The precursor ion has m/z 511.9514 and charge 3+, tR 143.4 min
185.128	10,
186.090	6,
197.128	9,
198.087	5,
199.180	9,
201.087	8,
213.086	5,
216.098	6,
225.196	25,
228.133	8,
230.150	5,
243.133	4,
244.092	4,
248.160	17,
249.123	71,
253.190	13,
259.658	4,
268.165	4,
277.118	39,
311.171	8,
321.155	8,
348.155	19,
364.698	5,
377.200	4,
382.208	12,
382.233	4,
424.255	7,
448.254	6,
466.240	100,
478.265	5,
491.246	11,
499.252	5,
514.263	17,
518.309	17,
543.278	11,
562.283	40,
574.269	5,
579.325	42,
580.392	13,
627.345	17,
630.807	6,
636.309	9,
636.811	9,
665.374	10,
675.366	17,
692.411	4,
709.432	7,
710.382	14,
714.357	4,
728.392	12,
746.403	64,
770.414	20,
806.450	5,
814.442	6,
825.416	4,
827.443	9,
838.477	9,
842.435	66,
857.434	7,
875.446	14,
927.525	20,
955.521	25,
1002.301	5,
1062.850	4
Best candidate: DRLEITNLIGAYR, probability 99%
Modifications: none | Molecular formula: C67H112N20O21 | Theoretical neutral mass: 1532.8311 Da | Precursor mass error: +0.8 ppm | Backbone bonds with an ion: 6 of 12 | Protein: Fido domain-containing protein (CT2139, Q8KAL7) | Species: Chlorobaculum tepidum | Measured neutral mass: 1532.832 Da
Peaks accounted for:
185.128	10 unassigned,
186.090	6 unassigned,
197.128	9 unassigned,
198.087	5 int. TN-H2O,
199.180	9 unassigned,
201.087	8 unassigned,
213.086	5 unassigned,
216.098	6 int. TN,
225.196	25 unassigned,
228.133	8 int. NL,
230.150	5 unassigned,
243.133	4 int. LE,
244.092	4 unassigned,
248.160	17 unassigned,
249.123	71 b4-NH3++,
253.190	13 unassigned,
259.658	4 unassigned,
268.165	4 unassigned,
277.118	39 unassigned,
311.171	8 unassigned,
321.155	8 y2-NH3,
348.155	19 unassigned,
364.698	5 b6++,
377.200	4 unassigned,
382.208	12 unassigned,
382.233	4 unassigned,
424.255	7 unassigned,
448.254	6 unassigned,
466.240	100 y4,
478.265	5 b8++,
491.246	11 unassigned,
499.252	5 unassigned,
514.263	17 b4,
518.309	17 unassigned,
543.278	11 unassigned,
562.283	40 unassigned,
574.269	5 unassigned,
579.325	42 y5,
580.392	13 unassigned,
627.345	17 b5,
630.807	6 unassigned,
636.309	9 unassigned,
636.811	9 unassigned,
665.374	10 unassigned,
675.366	17 unassigned,
692.411	4 y6,
709.432	7 unassigned,
710.382	14 b6-H2O,
714.357	4 unassigned,
728.392	12 b6,
746.403	64 unassigned,
770.414	20 unassigned,
806.450	5 y7,
814.442	6 a7,
825.416	4 b7-NH3,
827.443	9 unassigned,
838.477	9 unassigned,
842.435	66 b7,
857.434	7 unassigned,
875.446	14 unassigned,
927.525	20 a8,
955.521	25 b8,
1002.301	5 unassigned,
1062.850	4 unassigned

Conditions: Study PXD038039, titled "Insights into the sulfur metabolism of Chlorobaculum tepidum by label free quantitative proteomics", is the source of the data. Source species: Chlorobaculum tepidum TLS. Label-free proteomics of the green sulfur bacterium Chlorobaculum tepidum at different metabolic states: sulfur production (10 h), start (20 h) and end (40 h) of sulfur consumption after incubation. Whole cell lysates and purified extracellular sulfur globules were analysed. Protein digestion was performed with trypsin. The peptide ions were fragmented by HCD.